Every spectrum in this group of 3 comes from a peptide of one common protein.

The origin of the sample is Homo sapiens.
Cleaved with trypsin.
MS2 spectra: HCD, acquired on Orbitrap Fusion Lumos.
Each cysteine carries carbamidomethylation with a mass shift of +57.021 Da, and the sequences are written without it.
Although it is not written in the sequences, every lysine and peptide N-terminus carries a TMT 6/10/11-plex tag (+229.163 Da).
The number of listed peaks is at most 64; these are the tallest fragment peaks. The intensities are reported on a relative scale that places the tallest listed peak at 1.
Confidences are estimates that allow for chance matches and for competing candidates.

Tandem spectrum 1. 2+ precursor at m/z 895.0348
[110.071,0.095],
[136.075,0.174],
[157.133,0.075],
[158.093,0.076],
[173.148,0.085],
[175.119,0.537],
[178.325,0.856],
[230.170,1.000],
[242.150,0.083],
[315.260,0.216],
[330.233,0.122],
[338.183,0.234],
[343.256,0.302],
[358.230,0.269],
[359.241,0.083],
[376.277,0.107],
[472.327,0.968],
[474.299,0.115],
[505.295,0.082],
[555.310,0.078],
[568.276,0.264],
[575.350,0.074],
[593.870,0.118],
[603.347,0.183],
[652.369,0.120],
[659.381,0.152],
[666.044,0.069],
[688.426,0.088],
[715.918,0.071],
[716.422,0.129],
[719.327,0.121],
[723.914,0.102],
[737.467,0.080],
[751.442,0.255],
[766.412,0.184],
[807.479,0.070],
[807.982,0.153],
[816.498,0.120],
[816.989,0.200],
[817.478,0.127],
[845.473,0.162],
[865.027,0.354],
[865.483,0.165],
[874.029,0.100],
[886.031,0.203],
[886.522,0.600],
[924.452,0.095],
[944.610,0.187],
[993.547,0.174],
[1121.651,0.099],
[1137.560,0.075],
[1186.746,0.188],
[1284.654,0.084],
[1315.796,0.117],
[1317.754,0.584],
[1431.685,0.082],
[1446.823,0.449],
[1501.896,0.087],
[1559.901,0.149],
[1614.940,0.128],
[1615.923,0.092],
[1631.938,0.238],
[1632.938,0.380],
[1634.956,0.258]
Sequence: IMELEKDLALR
Confidence in the match: high
Labelled peaks:
[110.071,0.095] [unknown],
[136.075,0.174] [unknown],
[157.133,0.075] [unknown],
[158.093,0.076] [y1-NH3+],
[173.148,0.085] [unknown],
[175.119,0.537] [y1+],
[178.325,0.856] [unknown],
[230.170,1.000] [intact tag],
[242.150,0.083] [unknown],
[315.260,0.216] [a1+],
[330.233,0.122] [unknown],
[338.183,0.234] [unknown],
[343.256,0.302] [b1+],
[358.230,0.269] [unknown],
[359.241,0.083] [y3+],
[376.277,0.107] [unknown],
[472.327,0.968] [y4+],
[474.299,0.115] [b2+],
[505.295,0.082] [unknown],
[555.310,0.078] [unknown],
[568.276,0.264] [unknown],
[575.350,0.074] [a3+],
[593.870,0.118] [y8++],
[603.347,0.183] [b3+],
[652.369,0.120] [unknown],
[659.381,0.152] [b7++],
[666.044,0.069] [unknown],
[688.426,0.088] [a4+],
[715.918,0.071] [b8++],
[716.422,0.129] [b4+],
[719.327,0.121] [unknown],
[723.914,0.102] [y10++],
[737.467,0.080] [unknown],
[751.442,0.255] [b9++],
[766.412,0.184] [unknown],
[807.479,0.070] [unknown],
[807.982,0.153] [b10++],
[816.498,0.120] [unknown],
[816.989,0.200] [unknown],
[817.478,0.127] [a5+],
[845.473,0.162] [b5+],
[865.027,0.354] [unknown],
[865.483,0.165] [unknown],
[874.029,0.100] [unknown],
[886.031,0.203] [prec-H2O++],
[886.522,0.600] [prec-NH3++],
[924.452,0.095] [unknown],
[944.610,0.187] [y6+],
[993.547,0.174] [unknown],
[1121.651,0.099] [unknown],
[1137.560,0.075] [unknown],
[1186.746,0.188] [y8+],
[1284.654,0.084] [unknown],
[1315.796,0.117] [y9+],
[1317.754,0.584] [b7+],
[1431.685,0.082] [unknown],
[1446.823,0.449] [y10+],
[1501.896,0.087] [b9+],
[1559.901,0.149] [unknown],
[1614.940,0.128] [b10+],
[1615.923,0.092] [unknown],
[1631.938,0.238] [unknown],
[1632.938,0.380] [unknown],
[1634.956,0.258] [unknown]

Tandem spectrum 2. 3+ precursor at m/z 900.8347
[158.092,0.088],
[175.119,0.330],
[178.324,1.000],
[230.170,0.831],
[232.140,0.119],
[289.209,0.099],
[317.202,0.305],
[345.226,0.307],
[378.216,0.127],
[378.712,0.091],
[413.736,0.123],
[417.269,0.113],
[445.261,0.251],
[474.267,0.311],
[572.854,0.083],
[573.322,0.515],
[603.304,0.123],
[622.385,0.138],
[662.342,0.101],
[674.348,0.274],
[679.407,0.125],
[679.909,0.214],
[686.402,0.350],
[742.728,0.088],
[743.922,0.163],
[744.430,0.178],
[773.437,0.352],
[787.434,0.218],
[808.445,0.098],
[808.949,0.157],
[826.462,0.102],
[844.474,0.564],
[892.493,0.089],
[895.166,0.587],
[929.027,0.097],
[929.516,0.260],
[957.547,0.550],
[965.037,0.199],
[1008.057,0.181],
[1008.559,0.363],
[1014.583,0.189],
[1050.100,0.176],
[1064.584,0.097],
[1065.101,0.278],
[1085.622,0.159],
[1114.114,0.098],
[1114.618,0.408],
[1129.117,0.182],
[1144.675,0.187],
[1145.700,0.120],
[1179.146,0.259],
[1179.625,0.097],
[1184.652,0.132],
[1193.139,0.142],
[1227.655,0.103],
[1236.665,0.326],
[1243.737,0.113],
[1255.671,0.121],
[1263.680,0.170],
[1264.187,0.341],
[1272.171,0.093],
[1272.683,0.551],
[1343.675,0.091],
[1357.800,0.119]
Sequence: SQQLSALQEENVKLAEELGR
Confidence in the match: high
Labelled peaks:
[158.092,0.088] [y1-NH3+],
[175.119,0.330] [y1+],
[178.324,1.000] [unknown],
[230.170,0.831] [intact tag],
[232.140,0.119] [y2+],
[289.209,0.099] [a1+],
[317.202,0.305] [b1+],
[345.226,0.307] [y3+],
[378.216,0.127] [unknown],
[378.712,0.091] [unknown],
[413.736,0.123] [unknown],
[417.269,0.113] [a2+],
[445.261,0.251] [b2+],
[474.267,0.311] [y4+],
[572.854,0.083] [y8++],
[573.322,0.515] [b3+],
[603.304,0.123] [y5+],
[622.385,0.138] [y9++],
[662.342,0.101] [unknown],
[674.348,0.274] [y6+],
[679.407,0.125] [y10++],
[679.909,0.214] [unknown],
[686.402,0.350] [b4+],
[742.728,0.088] [unknown],
[743.922,0.163] [y11++],
[744.430,0.178] [y11++ iso1],
[773.437,0.352] [b5+],
[787.434,0.218] [y7+],
[808.445,0.098] [y12++],
[808.949,0.157] [y12++ iso1],
[826.462,0.102] [b6-H2O+],
[844.474,0.564] [b6+],
[892.493,0.089] [unknown],
[895.166,0.587] [prec-NH3+++],
[929.027,0.097] [y14++],
[929.516,0.260] [unknown],
[957.547,0.550] [b7+],
[965.037,0.199] [unknown],
[1008.057,0.181] [y16++],
[1008.559,0.363] [y16++ iso1],
[1014.583,0.189] [unknown],
[1050.100,0.176] [unknown],
[1064.584,0.097] [y17++],
[1065.101,0.278] [unknown],
[1085.622,0.159] [b8+],
[1114.114,0.098] [b16++],
[1114.618,0.408] [unknown],
[1129.117,0.182] [unknown],
[1144.675,0.187] [y8+],
[1145.700,0.120] [unknown],
[1179.146,0.259] [unknown],
[1179.625,0.097] [unknown],
[1184.652,0.132] [unknown],
[1193.139,0.142] [unknown],
[1227.655,0.103] [unknown],
[1236.665,0.326] [unknown],
[1243.737,0.113] [y9+],
[1255.671,0.121] [unknown],
[1263.680,0.170] [b19++],
[1264.187,0.341] [b19++ iso1],
[1272.171,0.093] [unknown],
[1272.683,0.551] [unknown],
[1343.675,0.091] [b10+],
[1357.800,0.119] [y10+]

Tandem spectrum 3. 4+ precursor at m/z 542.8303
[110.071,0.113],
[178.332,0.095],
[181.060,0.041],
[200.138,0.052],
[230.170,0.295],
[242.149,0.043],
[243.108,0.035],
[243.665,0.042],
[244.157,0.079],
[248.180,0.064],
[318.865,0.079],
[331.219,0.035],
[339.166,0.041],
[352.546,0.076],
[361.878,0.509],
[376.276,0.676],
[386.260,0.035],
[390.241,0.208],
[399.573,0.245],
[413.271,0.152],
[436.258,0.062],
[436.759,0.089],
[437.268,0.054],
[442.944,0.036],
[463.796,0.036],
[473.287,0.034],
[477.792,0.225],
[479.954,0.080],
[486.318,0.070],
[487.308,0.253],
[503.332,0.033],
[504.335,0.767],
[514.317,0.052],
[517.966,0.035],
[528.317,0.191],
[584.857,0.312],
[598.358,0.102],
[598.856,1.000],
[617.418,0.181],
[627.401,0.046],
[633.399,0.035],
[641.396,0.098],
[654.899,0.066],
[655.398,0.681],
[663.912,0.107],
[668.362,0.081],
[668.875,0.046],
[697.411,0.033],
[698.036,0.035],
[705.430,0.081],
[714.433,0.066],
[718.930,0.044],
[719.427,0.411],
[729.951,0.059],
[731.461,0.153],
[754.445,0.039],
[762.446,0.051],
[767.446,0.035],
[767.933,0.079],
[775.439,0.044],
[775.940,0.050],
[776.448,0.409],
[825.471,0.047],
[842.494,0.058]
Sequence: TKHEEILQNLQK
Confidence in the match: high
Labelled peaks:
[110.071,0.113] [immonium H],
[178.332,0.095] [unknown],
[181.060,0.041] [unknown],
[200.138,0.052] [unknown],
[230.170,0.295] [intact tag],
[242.149,0.043] [int LQ],
[243.108,0.035] [int QN],
[243.665,0.042] [unknown],
[244.157,0.079] [y2-NH3++],
[248.180,0.064] [unknown],
[318.865,0.079] [b4+++],
[331.219,0.035] [b1+],
[339.166,0.041] [unknown],
[352.546,0.076] [unknown],
[361.878,0.509] [b5+++],
[376.276,0.676] [y1+],
[386.260,0.035] [unknown],
[390.241,0.208] [unknown],
[399.573,0.245] [b6+++],
[413.271,0.152] [b3++],
[436.258,0.062] [unknown],
[436.759,0.089] [unknown],
[437.268,0.054] [b7+++],
[442.944,0.036] [unknown],
[463.796,0.036] [unknown],
[473.287,0.034] [unknown],
[477.792,0.225] [b4++],
[479.954,0.080] [b8+++],
[486.318,0.070] [unknown],
[487.308,0.253] [y2-NH3+],
[503.332,0.033] [unknown],
[504.335,0.767] [y2+],
[514.317,0.052] [unknown],
[517.966,0.035] [b9+++],
[528.317,0.191] [unknown],
[584.857,0.312] [unknown],
[598.358,0.102] [unknown],
[598.856,1.000] [b6++],
[617.418,0.181] [y3+],
[627.401,0.046] [unknown],
[633.399,0.035] [unknown],
[641.396,0.098] [unknown],
[654.899,0.066] [unknown],
[655.398,0.681] [b7++],
[663.912,0.107] [unknown],
[668.362,0.081] [unknown],
[668.875,0.046] [unknown],
[697.411,0.033] [unknown],
[698.036,0.035] [unknown],
[705.430,0.081] [unknown],
[714.433,0.066] [y4-NH3+],
[718.930,0.044] [unknown],
[719.427,0.411] [b8++],
[729.951,0.059] [unknown],
[731.461,0.153] [y4+],
[754.445,0.039] [unknown],
[762.446,0.051] [unknown],
[767.446,0.035] [b9-H2O++],
[767.933,0.079] [b9-NH3++],
[775.439,0.044] [unknown],
[775.940,0.050] [unknown],
[776.448,0.409] [b9++],
[825.471,0.047] [unknown],
[842.494,0.058] [y5-NH3+]

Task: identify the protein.
CAP-Gly domain-containing linker protein 1 (CLIP1, P30622).

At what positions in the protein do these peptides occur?
IMELEKDLALR (512-522), TKHEEILQNLQK (1038-1049), SQQLSALQEENVKLAEELGR (1169-1188).

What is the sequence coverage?
Coverage 3% (43/1438 residues).